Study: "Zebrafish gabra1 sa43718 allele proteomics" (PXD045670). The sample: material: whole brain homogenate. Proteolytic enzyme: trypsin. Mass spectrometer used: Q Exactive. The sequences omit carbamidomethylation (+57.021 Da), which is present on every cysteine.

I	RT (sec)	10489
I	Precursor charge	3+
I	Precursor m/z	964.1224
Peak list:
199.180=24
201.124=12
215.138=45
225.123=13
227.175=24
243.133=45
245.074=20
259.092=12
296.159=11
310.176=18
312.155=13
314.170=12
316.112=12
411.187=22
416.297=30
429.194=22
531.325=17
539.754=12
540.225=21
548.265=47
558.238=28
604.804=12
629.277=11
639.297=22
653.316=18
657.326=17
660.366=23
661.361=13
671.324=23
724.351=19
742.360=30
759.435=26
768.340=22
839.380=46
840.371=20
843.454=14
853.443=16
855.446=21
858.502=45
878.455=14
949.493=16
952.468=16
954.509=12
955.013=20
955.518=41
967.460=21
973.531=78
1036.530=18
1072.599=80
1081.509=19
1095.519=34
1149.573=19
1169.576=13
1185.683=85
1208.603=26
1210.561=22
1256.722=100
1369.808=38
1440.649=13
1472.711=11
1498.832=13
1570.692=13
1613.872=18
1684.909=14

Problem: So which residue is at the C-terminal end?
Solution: Lysine (K).

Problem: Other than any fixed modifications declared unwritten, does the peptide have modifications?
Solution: Yes, the peptide is modified: oxidation on M3.

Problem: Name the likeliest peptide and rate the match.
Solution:
1. LAM(+15.99)AHADLQQLLETEEELAEAEEYK [0.90]

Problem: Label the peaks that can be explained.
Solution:
m/z 310.176: y2
m/z 639.297: y5
m/z 768.340: y6
m/z 839.380: y7
m/z 952.468: y8
m/z 1081.509: y9
m/z 1210.561: y10
m/z 1440.649: y12
m/z 967.460: b9
m/z 1095.519: b10
m/z 548.265: b10 2+
m/z 1208.603: b11
m/z 604.804: b11 2+
m/z 661.361: b12 2+
m/z 411.187: y7-H2O 2+
m/z 539.754: b10-NH3 2+
Likely interfering peptide: ELADELALVDVVEDRLK, 2+, precursor 964.03. Ions: b2 243.133, b3 314.170, y3 416.297, b4 429.194, y4 531.325, b5 558.238, y5 660.366, b6 671.324, b7 742.360, y6 759.435, b8 855.446, y7 858.502, b9 954.509, y8 973.531, y9 1072.599, y10 1185.683, y11 1256.722, y12 1369.808, y14 1613.872, y15 1684.909